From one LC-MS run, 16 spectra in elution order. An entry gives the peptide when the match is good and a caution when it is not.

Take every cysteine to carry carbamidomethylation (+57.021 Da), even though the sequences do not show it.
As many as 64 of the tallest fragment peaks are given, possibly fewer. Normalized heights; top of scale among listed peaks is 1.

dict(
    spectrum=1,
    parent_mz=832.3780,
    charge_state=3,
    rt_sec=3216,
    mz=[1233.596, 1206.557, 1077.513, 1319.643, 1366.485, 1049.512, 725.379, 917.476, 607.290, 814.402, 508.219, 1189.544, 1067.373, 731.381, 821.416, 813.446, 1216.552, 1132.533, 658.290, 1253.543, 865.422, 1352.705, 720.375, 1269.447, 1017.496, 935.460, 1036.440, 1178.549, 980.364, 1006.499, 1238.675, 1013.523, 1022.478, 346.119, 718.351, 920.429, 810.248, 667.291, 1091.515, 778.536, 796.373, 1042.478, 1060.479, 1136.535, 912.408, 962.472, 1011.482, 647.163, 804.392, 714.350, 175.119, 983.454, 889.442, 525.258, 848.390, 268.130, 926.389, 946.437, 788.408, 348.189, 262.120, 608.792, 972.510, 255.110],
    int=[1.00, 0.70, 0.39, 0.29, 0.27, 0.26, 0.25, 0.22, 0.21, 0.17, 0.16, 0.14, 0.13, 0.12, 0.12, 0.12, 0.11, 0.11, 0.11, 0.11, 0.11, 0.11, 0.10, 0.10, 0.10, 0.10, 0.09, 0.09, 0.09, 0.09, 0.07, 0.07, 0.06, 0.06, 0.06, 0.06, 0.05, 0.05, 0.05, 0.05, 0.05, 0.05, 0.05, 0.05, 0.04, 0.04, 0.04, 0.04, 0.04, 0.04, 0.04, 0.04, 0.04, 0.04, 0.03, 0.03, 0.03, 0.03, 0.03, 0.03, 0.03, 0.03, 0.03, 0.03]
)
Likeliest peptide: DPDGQESLSRETSEPSSRSSWR with an M+2 precursor
ID confidence: 80%
Labelled peaks: y1 175.119, y4 2+ 268.130, y7 865.422, y8 962.472, y9 1091.515, y10 1178.549, y21 2+ 1189.544, b12 2+ 658.290, y7-NH3 848.390

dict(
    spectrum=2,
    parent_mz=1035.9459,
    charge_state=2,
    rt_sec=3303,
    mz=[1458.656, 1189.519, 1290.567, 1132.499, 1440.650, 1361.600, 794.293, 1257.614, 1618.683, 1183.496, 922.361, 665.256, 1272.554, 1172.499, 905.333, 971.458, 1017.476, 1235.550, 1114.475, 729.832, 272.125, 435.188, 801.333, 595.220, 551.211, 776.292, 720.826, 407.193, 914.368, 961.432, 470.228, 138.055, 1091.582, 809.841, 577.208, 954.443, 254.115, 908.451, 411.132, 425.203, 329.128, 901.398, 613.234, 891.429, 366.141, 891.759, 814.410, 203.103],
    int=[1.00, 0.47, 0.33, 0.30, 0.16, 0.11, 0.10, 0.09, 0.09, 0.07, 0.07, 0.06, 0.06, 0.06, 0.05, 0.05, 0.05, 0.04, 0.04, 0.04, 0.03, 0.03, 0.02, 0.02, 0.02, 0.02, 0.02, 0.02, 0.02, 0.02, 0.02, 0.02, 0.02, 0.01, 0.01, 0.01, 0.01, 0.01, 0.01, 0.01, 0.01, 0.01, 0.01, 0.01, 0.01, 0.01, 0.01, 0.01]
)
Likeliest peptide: TTSYCPATGPLQENCDEK
ID confidence: 99%
Mods: only the fixed ones
Peptide ends: one end was not made by the enzyme
Labelled peaks: y4 551.211, y5 665.256, y6 794.293, y7 922.361, y9 1132.499, y10 1189.519, y11 1290.567, y12 1361.600, y13 1458.656, y13 2+ 729.832, y14 1618.683, y14 2+ 809.841, b2 203.103, b5 613.234, y6-H2O 776.292, y7-NH3 905.333, y9-H2O 1114.475, y10-NH3 1172.499, y11-H2O 1272.554, y13-H2O 1440.650, y13-H2O 2+ 720.826, y14-NH3 2+ 801.333, b3-H2O 272.125, b4-H2O 435.188, b5-H2O 595.220, internal CPA 329.128, internal SYC 411.132

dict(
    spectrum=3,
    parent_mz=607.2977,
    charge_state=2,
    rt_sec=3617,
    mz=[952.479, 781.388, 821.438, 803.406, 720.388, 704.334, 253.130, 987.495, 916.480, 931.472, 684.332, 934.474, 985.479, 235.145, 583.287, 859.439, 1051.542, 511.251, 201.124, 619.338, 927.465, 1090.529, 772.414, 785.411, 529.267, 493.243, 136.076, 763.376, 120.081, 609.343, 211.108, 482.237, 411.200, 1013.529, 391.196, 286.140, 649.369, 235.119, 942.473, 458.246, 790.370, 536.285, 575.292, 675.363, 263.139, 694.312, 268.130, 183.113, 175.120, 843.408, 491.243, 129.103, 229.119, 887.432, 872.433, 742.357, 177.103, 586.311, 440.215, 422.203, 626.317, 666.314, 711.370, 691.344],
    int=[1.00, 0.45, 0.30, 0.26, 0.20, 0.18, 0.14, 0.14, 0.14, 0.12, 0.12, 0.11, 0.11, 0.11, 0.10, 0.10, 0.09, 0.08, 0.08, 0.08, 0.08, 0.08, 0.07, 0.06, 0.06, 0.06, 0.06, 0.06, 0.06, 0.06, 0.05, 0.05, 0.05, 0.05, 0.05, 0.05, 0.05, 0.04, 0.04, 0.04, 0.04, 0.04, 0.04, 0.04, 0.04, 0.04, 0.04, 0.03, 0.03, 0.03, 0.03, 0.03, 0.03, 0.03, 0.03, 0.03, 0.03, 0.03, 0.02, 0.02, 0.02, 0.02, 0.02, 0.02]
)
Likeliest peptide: EVGFPTTASAPH
ID confidence: 99%
Mods: none
Taxon: Toxoplasma gondii
Peptide ends: one end was not made by the enzyme
Labelled peaks: y2 253.130, y4 411.200, y5 482.237, y6 583.287, y7 684.332, y8 781.388, y8 2+ 391.196, y10 985.479, y10 2+ 493.243, b2 229.119, b3 286.140, b8 803.406, y2-H2O 235.119, y7-H2O 666.314, y8-H2O 763.376, b2-H2O 211.108, b3-H2O 268.130, a2 201.124, internal PTTASA 529.267, imm. F 120.081

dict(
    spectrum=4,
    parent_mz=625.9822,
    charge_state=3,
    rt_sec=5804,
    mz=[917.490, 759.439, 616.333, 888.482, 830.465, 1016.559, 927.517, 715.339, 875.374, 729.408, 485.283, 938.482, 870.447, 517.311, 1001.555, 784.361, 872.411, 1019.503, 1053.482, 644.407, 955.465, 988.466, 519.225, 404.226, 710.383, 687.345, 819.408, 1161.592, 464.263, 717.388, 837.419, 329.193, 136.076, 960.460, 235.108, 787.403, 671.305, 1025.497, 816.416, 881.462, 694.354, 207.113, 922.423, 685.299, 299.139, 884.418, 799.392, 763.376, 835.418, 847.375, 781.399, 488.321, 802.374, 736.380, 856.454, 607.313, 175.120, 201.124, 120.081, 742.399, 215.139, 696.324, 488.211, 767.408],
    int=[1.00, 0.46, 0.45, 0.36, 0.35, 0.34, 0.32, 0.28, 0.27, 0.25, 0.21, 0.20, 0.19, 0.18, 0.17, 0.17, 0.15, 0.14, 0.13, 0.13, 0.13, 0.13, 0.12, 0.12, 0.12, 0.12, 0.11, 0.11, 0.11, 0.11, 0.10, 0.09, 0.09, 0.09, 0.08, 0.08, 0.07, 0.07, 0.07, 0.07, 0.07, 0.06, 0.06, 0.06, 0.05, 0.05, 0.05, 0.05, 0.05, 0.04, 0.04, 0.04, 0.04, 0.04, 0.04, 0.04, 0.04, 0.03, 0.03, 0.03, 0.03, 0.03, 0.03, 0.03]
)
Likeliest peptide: TRDDQVCLEN(+0.98)GVLTVR
ID confidence: 99%
Mods: deamidation on N10
Taxon: Toxoplasma gondii
Labelled peaks: y1 175.120, y4 488.321, y6 644.407, y7 759.439, y8 888.482, y10 1161.592, b4 488.211, b6 715.339, b7 875.374, a6 687.345, a7 847.375

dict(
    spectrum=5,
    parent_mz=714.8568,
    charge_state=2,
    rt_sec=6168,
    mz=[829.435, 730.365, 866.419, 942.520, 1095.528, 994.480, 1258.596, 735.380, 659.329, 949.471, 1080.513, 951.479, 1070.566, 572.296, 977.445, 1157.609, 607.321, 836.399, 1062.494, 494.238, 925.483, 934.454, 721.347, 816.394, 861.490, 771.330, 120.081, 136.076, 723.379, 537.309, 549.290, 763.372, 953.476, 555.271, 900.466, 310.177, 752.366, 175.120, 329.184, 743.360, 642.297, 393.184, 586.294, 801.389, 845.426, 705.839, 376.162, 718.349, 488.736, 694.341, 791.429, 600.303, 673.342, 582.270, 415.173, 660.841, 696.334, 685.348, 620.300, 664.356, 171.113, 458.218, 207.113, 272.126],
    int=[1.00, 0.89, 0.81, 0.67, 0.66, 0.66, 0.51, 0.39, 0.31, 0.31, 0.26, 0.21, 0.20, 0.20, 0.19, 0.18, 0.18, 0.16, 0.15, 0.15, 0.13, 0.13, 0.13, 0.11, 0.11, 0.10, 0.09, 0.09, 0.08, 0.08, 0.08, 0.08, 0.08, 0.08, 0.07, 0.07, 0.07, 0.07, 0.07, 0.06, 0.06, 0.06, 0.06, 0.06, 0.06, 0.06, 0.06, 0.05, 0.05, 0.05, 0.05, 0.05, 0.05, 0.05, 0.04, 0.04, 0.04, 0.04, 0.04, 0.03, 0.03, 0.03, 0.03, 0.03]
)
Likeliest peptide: AVYTQMQITW(+31.99)R
ID confidence: 90%
Mods: dioxidation on W10
Taxon: Toxoplasma gondii
Labelled peaks: y1 175.120, y3 494.238, y4 607.321, y5 735.380, y6 866.419, y7 994.480, y8 1095.528, y9 1258.596, b2 171.113, y2-NH3 376.162, y5-NH3 718.349, y7-NH3 977.445, y7-H2O 2+ 488.736, imm. Y 136.076

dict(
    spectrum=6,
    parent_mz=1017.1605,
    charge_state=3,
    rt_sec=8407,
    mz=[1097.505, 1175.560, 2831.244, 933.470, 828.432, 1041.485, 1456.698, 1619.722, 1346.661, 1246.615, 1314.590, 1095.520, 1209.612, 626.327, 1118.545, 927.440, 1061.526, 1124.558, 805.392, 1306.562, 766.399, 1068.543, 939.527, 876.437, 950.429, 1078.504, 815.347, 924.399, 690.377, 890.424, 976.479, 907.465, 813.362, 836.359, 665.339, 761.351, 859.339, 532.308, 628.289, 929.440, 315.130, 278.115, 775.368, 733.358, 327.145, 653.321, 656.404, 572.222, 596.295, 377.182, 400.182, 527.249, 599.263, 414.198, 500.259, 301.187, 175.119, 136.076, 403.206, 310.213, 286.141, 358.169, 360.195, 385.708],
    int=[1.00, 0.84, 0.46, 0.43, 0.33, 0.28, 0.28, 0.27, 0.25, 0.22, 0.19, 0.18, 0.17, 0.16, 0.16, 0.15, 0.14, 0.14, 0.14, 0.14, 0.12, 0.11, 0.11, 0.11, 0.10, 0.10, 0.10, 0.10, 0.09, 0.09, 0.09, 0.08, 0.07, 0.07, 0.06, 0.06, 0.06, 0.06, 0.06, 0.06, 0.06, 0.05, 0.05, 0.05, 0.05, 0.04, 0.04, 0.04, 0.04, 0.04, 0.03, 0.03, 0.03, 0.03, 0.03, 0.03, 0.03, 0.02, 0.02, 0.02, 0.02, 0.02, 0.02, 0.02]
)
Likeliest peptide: SGGTSGSGGIYGLYSEGSLAAGGGAGADTGSGGALK with an M+2 precursor
ID confidence: 90%
Mods: none
Taxon: Toxoplasma gondii
Labelled peaks: y6 532.308, y8 690.377, y9 805.392, y9 2+ 403.206, y10 876.437, y11 933.470, y13 1061.526, y14 1118.545, y15 1175.560, y16 1246.615, b10 761.351, b11 924.399, internal AGAD 315.130, imm. Y 136.076

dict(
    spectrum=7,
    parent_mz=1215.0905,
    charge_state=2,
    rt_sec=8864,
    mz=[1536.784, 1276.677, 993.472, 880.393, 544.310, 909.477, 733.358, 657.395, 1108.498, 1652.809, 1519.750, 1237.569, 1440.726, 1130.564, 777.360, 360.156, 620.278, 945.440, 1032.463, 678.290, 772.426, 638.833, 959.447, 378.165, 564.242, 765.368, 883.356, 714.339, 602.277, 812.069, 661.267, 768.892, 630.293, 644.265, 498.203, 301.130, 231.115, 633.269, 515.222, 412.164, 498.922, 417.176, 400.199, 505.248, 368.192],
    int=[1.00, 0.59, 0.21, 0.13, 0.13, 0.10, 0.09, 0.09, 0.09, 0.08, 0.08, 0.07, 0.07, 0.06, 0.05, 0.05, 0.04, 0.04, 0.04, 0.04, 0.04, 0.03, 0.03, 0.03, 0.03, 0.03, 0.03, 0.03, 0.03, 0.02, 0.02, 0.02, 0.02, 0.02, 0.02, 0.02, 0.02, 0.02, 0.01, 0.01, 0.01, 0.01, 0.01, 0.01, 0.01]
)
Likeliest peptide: FTEWNVDPYPNGVHDLPSNVK with an M+1 precursor
ID confidence: 99%
Mods: none
Labelled peaks: y5 544.310, y6 657.395, y7 772.426, y8 909.477, y12 1276.677, y12 2+ 638.833, y14 1536.784, y14 2+ 768.892, b3 378.165, b4 564.242, b5 678.290, b6 777.360, y14-NH3 1519.750, b2-H2O 231.115, b3-H2O 360.156, b5-NH3 661.267, internal WN 301.130, internal PNGV 368.192, internal WNV 400.199, internal TEW 417.176, internal PNGVHD 620.278

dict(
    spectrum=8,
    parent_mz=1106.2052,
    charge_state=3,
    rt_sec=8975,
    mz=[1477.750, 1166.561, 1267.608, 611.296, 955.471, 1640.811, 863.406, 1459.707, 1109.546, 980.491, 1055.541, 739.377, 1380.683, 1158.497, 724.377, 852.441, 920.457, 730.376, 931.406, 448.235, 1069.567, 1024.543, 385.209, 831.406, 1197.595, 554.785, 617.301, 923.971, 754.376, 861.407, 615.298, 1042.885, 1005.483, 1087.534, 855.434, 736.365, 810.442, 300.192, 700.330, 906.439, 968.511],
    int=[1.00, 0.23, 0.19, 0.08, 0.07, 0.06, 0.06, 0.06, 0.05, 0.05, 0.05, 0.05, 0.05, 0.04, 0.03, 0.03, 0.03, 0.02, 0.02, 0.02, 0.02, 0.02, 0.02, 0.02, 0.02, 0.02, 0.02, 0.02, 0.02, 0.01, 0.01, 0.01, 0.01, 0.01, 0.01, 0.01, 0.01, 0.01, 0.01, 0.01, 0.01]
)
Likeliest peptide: ILAEAPQSSASAACASGTYPLTGEQQIYLCR with an M+3 precursor
ID confidence: 99%
Mods: only the fixed ones
Labelled peaks: y3 448.235, y4 611.296, y5 724.377, y6 852.441, y7 980.491, y8 1109.546, y9 1166.561, y10 1267.608, y11 1380.683, y12 1477.750, y12 2+ 739.377, y13 1640.811, b8 810.442, b10 968.511, b11 1055.541, b13 1197.595, y12-H2O 2+ 730.376, internal LAEA 385.209

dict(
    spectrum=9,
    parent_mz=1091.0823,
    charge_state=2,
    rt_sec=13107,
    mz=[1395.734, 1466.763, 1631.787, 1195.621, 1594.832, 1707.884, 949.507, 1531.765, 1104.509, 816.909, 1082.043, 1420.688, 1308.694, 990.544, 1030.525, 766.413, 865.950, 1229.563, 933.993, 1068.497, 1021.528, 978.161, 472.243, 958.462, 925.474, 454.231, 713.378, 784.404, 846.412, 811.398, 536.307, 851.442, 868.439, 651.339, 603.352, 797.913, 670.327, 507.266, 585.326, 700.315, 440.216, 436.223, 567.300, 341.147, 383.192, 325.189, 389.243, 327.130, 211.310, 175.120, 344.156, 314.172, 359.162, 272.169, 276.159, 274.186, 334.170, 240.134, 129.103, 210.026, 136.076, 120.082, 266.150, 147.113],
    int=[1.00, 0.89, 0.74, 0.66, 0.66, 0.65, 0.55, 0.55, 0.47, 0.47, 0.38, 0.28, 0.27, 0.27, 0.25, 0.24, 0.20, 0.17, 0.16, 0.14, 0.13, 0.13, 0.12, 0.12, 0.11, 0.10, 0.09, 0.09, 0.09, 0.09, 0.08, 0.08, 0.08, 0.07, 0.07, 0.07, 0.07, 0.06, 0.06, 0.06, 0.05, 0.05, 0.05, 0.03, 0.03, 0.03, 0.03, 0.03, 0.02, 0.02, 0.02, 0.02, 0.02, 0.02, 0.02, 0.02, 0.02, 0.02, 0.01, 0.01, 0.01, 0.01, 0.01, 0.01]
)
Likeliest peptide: AEISALQASLSSEKLDFLEK with an M+2 precursor
ID confidence: 99%
Mods: none
Labelled peaks: y1 147.113, y2 276.159, y3 389.243, y4 536.307, y5 651.339, y10 1195.621, y11 1308.694, y12 1395.734, y13 1466.763, y14 1594.832, y14 2+ 797.913, y15 1707.884, b3 314.172, b5 472.243, b6 585.326, b7 713.378, y1-H2O 129.103, b4-H2O 383.192, b5-H2O 454.231, b8-H2O 766.413, imm. F 120.082

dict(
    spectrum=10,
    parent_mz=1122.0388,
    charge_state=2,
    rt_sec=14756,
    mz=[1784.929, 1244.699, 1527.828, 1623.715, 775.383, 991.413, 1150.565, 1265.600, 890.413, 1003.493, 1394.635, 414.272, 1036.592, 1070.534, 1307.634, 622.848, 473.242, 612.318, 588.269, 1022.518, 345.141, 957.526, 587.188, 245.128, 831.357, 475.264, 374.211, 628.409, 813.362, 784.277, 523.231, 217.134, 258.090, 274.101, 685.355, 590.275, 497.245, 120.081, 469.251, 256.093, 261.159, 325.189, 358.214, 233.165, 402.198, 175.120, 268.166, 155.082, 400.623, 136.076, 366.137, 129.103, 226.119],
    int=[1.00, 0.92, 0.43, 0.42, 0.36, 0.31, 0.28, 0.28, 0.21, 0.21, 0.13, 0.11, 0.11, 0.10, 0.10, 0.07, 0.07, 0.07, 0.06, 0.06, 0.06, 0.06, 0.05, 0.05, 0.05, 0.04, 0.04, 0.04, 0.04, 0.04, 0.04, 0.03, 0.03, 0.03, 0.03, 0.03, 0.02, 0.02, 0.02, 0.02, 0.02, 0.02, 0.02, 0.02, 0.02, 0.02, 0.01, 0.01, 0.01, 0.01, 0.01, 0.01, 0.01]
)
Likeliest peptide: FIPFIDDQDFLDYHTAQR with an M+2 precursor
ID confidence: 95%
Mods: none
Labelled peaks: y1 175.120, y3 374.211, y4 475.264, y5 612.318, y6 775.383, y7 890.413, y8 1003.493, y9 1150.565, y10 1265.600, y13 1623.715, b2 261.159, b3 358.214, a2 233.165, internal PFID 473.242, internal PFIDD 588.269, imm. F 120.081, imm. Y 136.076

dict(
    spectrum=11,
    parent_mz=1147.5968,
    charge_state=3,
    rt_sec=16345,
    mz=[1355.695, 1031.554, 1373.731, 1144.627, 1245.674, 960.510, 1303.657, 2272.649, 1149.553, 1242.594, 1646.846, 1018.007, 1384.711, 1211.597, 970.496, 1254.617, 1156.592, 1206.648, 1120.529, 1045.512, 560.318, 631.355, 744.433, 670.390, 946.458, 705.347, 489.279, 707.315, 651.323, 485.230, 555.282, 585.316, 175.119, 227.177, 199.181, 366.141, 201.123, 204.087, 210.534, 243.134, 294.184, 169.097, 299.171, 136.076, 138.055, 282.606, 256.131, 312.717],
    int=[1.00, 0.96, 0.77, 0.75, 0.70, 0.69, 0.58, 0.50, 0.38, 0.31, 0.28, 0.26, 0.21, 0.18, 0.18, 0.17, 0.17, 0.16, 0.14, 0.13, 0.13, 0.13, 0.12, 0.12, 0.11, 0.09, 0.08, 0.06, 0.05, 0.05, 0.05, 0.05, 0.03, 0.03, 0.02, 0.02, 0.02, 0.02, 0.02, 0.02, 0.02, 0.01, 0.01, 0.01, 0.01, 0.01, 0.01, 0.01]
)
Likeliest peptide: LLEATENEEGRLPSAAGTGAVQTLASELAAGSGLR with an M+1 precursor
ID confidence: 90%
Mods: none
Taxon: Toxoplasma gondii
Labelled peaks: y1 175.119, y5 489.279, y6 560.318, y7 631.355, y8 744.433, y10 960.510, y11 1031.554, y12 1144.627, y13 1245.674, y14 1373.731, b2 227.177, b11 1242.594, b12 1355.695, a2 199.181, internal LE 243.134, internal PSA 256.131, internal AVQ 299.171

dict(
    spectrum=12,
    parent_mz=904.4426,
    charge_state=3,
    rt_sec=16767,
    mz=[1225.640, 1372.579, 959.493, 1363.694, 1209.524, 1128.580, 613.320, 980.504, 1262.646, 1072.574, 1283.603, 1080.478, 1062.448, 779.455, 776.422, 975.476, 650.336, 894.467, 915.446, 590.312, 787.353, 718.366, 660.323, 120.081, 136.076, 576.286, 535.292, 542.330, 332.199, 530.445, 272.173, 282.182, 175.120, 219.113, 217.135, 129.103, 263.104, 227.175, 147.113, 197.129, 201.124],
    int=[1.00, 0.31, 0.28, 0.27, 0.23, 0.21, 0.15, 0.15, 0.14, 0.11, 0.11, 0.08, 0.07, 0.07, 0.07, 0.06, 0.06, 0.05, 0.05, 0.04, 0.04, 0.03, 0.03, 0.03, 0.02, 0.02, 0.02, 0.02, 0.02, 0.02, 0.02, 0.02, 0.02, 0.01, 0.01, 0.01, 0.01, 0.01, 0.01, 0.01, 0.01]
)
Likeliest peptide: FDGDLTHFFEYIPFSDKEHLPR with an M+1 precursor
ID confidence: 90%
Mods: none
Taxon: Toxoplasma gondii
Labelled peaks: y1 175.120, y2 272.173, y6 779.455, y9 1128.580, y10 1225.640, y10 2+ 613.320, b2 263.104, b9 1080.478, b10 1209.524, b11 1372.579, imm. F 120.081, imm. Y 136.076

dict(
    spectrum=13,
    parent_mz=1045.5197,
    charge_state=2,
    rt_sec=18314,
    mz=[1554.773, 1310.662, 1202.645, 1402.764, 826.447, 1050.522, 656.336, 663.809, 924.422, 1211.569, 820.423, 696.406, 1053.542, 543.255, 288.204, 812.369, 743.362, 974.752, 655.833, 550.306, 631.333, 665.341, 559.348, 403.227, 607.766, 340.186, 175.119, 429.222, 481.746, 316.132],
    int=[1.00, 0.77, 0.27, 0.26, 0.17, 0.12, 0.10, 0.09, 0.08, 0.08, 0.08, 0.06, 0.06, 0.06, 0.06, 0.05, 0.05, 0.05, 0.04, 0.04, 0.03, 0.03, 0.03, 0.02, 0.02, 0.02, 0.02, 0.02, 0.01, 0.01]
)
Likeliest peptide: LTMTSPFPCNIYIFDIR with an M+2 precursor
ID confidence: 90%
Mods: only the fixed ones
Labelled peaks: y1 175.119, y2 288.204, y3 403.227, y4 550.306, y6 826.447, y10 1310.662, y10 2+ 655.833, y12 1554.773, b4-H2O 429.222, y10 2+ isotope 656.336

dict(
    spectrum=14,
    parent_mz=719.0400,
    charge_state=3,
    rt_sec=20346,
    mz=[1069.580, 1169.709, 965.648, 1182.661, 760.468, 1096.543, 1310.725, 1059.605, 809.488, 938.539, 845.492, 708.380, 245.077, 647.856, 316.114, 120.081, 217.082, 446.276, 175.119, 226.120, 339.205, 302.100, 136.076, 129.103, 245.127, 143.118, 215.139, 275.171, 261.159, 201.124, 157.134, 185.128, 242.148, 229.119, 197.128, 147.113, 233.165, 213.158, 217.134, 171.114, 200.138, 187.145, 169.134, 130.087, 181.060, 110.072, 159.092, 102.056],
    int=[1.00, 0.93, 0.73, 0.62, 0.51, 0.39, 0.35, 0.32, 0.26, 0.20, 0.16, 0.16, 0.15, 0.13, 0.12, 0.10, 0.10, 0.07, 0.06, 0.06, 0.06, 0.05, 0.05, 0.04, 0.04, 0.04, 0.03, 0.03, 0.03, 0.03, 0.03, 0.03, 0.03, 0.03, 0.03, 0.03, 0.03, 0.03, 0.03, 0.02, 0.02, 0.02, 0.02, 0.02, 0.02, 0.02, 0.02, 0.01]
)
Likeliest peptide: DEALDDALQLMELHLASIR with an M+2 precursor
ID confidence: 99%
Mods: none
Taxon: Toxoplasma gondii
Labelled peaks: y1 175.119, y4 446.276, y8 938.539, y9 1069.580, y10 1182.661, y11 1310.725, b2 245.077, b3 316.114, a2 217.082, internal AL-CO 157.134, internal AL 185.128, internal SI 201.124, internal LD 229.119, internal LQ 242.148, internal DDA 302.100, imm. E 102.056, imm. H 110.072

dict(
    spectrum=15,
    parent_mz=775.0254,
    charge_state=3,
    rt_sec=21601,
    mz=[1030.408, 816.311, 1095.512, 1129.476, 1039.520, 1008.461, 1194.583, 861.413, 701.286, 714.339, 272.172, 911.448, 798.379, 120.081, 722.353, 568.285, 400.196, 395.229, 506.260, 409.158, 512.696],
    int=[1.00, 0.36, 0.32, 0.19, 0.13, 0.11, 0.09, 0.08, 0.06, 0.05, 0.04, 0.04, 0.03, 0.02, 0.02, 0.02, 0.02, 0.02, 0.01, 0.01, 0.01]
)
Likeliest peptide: RAGDADDDVDVVSFFEW(+3.99)FTK
ID confidence: 40%
Labelled peaks: y3 395.229, y6 861.413, y8 1095.512, y9 1194.583, b4 400.196, b7 701.286, b8 816.311, b10 1030.408, b11 1129.476, imm. F 120.081

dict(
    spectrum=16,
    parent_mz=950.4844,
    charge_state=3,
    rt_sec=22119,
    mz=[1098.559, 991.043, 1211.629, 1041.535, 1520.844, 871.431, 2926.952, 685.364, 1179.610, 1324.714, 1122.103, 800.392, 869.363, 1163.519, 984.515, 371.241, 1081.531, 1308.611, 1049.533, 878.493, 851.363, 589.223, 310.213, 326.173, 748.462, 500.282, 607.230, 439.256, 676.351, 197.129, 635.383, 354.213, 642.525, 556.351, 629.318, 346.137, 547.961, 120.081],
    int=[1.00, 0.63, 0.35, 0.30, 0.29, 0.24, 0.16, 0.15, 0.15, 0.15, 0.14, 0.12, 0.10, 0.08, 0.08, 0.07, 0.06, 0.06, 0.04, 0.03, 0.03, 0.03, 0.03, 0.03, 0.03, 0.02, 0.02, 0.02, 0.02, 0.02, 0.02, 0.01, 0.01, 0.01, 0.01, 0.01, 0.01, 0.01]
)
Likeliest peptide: ESFQDYVPEVLPVLLGGLADNAEPVR with a sodium ion in place of a proton (+21.982 Da); the site is not settled
ID confidence: 90%
Taxon: Toxoplasma gondii
Labelled peaks: y3 371.241, y4 500.282, y6 685.364, y7 800.392, y8 871.431, y9 984.515, y10 1041.535, y11 1098.559, y12 1211.629, y13 1324.714, y15 1520.844, y19 2+ 991.043, y21 2+ 1122.103, y22 2+ 1179.610, b5 607.230, b7 869.363, y3-NH3 354.213, y11-NH3 1081.531, b3-H2O 346.137, b5-H2O 589.223, b7-H2O 851.363, internal VP 197.129, internal VLP 310.213, internal EPV 326.173, imm. F 120.081

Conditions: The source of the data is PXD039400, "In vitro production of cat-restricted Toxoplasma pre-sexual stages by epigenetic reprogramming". The study's record names Homo sapiens and Toxoplasma gondii RH. Experimental condition: strain: RH AP2XII-1 mAID / AP2XI-2 mAID; material: infected human foreskin fibroblast cells; genotype: AP2XII-1 and AP2XI-2 conditional double knockdown (auxin-inducible degron); treatment: indole-3-acetic acid (AP2 depletion); time: 48 h; medium: DMEM with 10% fetal bovine serum. The proteins were cleaved with trypsin. The data come from Q Exactive HF.